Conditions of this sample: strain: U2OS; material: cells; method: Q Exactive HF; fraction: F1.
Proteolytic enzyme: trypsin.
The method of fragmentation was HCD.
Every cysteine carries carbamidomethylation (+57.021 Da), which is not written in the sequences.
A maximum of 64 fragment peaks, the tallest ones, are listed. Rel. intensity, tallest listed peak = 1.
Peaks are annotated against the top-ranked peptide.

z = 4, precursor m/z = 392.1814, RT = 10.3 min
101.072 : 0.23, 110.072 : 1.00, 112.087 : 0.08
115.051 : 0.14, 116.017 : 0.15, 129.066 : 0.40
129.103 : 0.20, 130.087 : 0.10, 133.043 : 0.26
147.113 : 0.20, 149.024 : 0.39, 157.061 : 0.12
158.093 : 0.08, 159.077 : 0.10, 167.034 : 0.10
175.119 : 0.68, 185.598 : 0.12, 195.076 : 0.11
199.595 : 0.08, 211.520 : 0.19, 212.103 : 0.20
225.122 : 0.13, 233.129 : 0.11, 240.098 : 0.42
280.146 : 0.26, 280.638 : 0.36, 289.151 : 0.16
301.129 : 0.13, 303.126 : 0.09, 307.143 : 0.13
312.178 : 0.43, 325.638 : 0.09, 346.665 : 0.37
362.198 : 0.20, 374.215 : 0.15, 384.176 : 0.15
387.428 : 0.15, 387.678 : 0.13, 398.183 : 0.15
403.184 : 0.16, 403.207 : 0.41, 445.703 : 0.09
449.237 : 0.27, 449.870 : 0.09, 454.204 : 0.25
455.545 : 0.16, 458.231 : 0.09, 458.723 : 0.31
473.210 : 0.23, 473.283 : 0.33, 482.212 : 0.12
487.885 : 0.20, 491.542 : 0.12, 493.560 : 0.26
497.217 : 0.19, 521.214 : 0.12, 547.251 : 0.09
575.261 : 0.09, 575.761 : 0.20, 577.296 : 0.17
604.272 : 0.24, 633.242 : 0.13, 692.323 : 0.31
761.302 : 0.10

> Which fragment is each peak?
101.072 = immonium Q; 110.072 = immonium H; 112.087 = immonium R-NH3; 133.043 = immonium C(cam); 158.093 = y1-NH3; 175.119 = y1; 225.122 = y3++; 280.638 = y4-NH3++; 289.151 = y4++; 312.178 = y2; 346.665 = y5++; 387.678 = prec-H2O++++; 403.184 = int(QHH); 403.207 = y6++; 449.237 = y3; 455.545 = y10+++; 458.231 = y7-H2O++; 458.723 = y7-NH3++; 473.210 = b4; 493.560 = y11+++; 547.251 = y8++; 577.296 = y4; 633.242 = b5; 692.323 = y5; 761.302 = b6

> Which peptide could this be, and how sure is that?
SNRDCQIDQHHR
Estimated confidence: very strong

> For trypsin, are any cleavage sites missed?
The chain stayed uncut after R3, which makes 1.